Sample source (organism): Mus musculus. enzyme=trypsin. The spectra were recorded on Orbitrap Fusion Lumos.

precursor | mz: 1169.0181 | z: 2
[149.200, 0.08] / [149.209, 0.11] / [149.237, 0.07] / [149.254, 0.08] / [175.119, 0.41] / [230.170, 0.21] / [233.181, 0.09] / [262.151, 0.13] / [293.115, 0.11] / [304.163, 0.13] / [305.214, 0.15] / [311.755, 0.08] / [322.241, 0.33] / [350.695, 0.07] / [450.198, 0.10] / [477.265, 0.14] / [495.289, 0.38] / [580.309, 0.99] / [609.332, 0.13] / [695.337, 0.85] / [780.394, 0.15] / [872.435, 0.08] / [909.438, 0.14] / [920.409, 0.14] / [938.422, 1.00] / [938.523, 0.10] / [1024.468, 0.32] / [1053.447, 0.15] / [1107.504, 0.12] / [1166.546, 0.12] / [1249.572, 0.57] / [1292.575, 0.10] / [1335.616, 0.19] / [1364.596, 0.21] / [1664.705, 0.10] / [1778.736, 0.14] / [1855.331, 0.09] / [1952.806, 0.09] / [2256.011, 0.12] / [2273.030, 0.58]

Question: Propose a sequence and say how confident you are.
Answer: [TMTpro]-W[Trp->Kynurenin]NGNEDM[Oxidation]IDQDDLYER
Reliability: 90%

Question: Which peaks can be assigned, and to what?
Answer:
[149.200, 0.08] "?" / [149.209, 0.11] "?" / [149.237, 0.07] "?" / [149.254, 0.08] "?" / [175.119, 0.41] "y1" / [230.170, 0.21] "?" / [233.181, 0.09] "?" / [262.151, 0.13] "?" / [293.115, 0.11] "YE internal" / [304.163, 0.13] "y2" / [305.214, 0.15] "tag ion" / [311.755, 0.08] "?" / [322.241, 0.33] "?" / [350.695, 0.07] "?" / [450.198, 0.10] "y3-NH3" / [477.265, 0.14] "?" / [495.289, 0.38] "b1" / [580.309, 0.99] "y4" / [609.332, 0.13] "b2" / [695.337, 0.85] "y5" / [780.394, 0.15] "b4" / [872.435, 0.08] "?" / [909.438, 0.14] "b5" / [920.409, 0.14] "y7-H2O" / [938.422, 1.00] "y7" / [938.523, 0.10] "?" / [1024.468, 0.32] "b6" / [1053.447, 0.15] "y8" / [1107.504, 0.12] "b7-CH4SO" / [1166.546, 0.12] "?" / [1249.572, 0.57] "y10-CH4SO" / [1292.575, 0.10] "?" / [1335.616, 0.19] "b9-CH4SO" / [1364.596, 0.21] "y11-CH4SO" / [1664.705, 0.10] "y14-CH4SO" / [1778.736, 0.14] "y15-CH4SO" / [1855.331, 0.09] "?" / [1952.806, 0.09] "?" / [2256.011, 0.12] "?" / [2273.030, 0.58] "?"

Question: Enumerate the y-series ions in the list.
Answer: y1, y2, y4, y5, y7 and y8.

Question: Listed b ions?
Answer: b1, b2, b4, b5 and b6.